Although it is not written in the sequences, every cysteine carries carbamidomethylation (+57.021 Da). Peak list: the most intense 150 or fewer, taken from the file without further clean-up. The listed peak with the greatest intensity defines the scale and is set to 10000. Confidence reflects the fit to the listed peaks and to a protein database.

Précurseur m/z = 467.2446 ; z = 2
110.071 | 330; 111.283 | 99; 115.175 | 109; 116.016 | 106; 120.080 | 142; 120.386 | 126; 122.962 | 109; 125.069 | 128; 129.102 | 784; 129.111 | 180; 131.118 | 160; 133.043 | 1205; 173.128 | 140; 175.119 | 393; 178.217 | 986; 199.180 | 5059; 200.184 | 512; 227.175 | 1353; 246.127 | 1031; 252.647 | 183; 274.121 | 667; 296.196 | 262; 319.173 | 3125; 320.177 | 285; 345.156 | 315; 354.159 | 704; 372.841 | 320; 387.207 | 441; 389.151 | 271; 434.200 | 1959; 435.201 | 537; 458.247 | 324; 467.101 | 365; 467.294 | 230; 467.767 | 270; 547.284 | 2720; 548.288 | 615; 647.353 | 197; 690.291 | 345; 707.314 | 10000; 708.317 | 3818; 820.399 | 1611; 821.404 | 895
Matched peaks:
175.119  y(1)+ +R
319.173  y(3)+ +GS
434.200  y(4)+ +D
547.284  y(5)+ +L
707.314  y(6)+ +C
354.159  y(6)++
820.399  y(7)+ +L
227.175  b(2)+ +LL
387.207  b(3)+ +C
690.291  y(6)-NH3+
345.156  y(6)-H2O++
199.180  a(2)+
246.127  internal-LC-CO
274.121  internal-LC
389.151  internal-CLD
133.043  imm(C(cam))
200.184  a(2)+ isotope
320.177  y(3)+ isotope
435.201  y(4)+ isotope
548.288  y(5)+ isotope
708.317  y(6)+ isotope
821.404  y(7)+ isotope
Rank 1: LLCLDGSR (very strong)
Theoretical neutral mass: 932.4750 Da; Explained intensity: 87%; Bonds covered: 6 of 7; Precursor neutral mass: 932.475 Da

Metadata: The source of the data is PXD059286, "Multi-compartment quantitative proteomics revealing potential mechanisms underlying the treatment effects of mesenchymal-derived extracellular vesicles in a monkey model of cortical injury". Origin (species): Macaca mulatta. Experimental condition: material: depleted plasma; health: cortical injury of primary motor cortex; time: 14 days after injury (before second infusion). The proteins were cleaved with trypsin. Spectra were recorded on Orbitrap Fusion Lumos using HCD fragmentation.